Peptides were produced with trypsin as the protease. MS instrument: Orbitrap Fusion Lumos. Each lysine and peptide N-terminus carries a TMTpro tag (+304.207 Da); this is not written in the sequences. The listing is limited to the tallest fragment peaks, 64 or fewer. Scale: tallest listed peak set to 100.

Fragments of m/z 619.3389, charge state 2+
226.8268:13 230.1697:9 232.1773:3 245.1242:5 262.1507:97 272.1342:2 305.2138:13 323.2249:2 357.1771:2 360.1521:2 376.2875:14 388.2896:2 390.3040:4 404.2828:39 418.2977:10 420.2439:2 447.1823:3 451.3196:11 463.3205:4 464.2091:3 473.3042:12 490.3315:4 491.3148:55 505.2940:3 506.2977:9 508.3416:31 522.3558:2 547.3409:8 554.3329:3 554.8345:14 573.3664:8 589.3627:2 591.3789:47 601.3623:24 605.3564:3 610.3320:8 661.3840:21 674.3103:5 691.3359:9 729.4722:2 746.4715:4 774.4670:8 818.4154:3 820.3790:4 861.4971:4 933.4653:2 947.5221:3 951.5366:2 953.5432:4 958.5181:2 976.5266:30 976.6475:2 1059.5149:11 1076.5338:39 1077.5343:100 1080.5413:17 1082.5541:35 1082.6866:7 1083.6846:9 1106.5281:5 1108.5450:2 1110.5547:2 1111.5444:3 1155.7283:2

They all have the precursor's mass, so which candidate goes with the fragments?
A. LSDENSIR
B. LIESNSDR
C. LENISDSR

The answer is C. Totals of matched b and y ions: 2 for A, 3 for B and 10 for C.

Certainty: near certain
What each peak is: 262.1507 y_2; 464.2091 y_4; 691.3359 y_6; 820.3790 y_7; 418.2977 b_1; 547.3409 b_2; 661.3840 b_3; 774.4670 b_4; 861.4971 b_5; 976.5266 b_6; 245.1242 y_2-NH3; 360.1521 y_3-NH3; 447.1823 y_4-NH3; 674.3103 y_6-NH3; 958.5181 b_6-H2O; 390.3040 a_1; 746.4715 a_4; 610.3320 parent-H2O^2; 357.1771 internal ENI; 305.2138 tag ion